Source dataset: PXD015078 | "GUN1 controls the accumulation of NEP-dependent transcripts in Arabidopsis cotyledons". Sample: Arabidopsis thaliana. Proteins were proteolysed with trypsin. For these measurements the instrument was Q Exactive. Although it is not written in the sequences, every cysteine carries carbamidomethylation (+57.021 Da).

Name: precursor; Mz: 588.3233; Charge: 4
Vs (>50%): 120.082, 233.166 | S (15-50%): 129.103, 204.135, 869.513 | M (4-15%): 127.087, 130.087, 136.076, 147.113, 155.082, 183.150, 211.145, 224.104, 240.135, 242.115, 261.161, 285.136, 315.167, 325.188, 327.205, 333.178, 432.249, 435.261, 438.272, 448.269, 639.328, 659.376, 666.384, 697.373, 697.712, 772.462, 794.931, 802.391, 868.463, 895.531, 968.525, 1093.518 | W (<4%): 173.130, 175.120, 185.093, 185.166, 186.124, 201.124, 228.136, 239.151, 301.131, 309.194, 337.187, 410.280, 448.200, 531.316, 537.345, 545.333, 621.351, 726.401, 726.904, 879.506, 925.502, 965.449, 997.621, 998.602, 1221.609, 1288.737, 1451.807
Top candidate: FLGPSLFHYYQKPLNIVEGK
Conf.: firm, 99%
Modifications: none
Monoisotopic mass: 2349.2521 Da
Precursor mass error: +5.1 ppm
Matched intensity: 85%
Residues the ladder does not order: F1-L2, G3-P4, S5-L6, Y10-K12
Assignments: {"imm(F)": 120.082, "int(GP-CO)": 127.087, "y1-H2O": 129.103, "y1-NH3": 130.087, "imm(Y)": 136.076, "y1": 147.113, "int(GP)": 155.082, "int(SL-CO)": 173.130, "int(PL-CO)": 183.150, "int(PS)": 185.093, "y2-H2O": 186.124, "int(SL)": 201.124, "y2": 204.135, "int(PL)": 211.145, "int(GPS-H2O)": 224.104, "int(LN)": 228.136, "a2": 233.166, "int(GPS)": 242.115, "b2": 261.161, "int(FH)": 285.136, "int(HY)": 301.131, "y3-H2O": 315.167, "int(PLN)": 325.188, "int(NIV)": 327.205, "y3": 333.178, "y4": 432.249, "y8++": 435.261, "int(PLNI)": 438.272, "int(FHY)": 448.200, "int(PLNIV)": 537.345, "y5": 545.333, "y6": 659.376, "int(PLNIVE)": 666.384, "y18+++": 697.373, "y18+++ iso1": 697.712, "y12++": 726.401, "y12++ iso1": 726.904, "y7": 772.462, "y13++": 794.931, "y14++": 868.463, "y8": 869.513, "y16++": 968.525, "y11": 1288.737, "y12": 1451.807}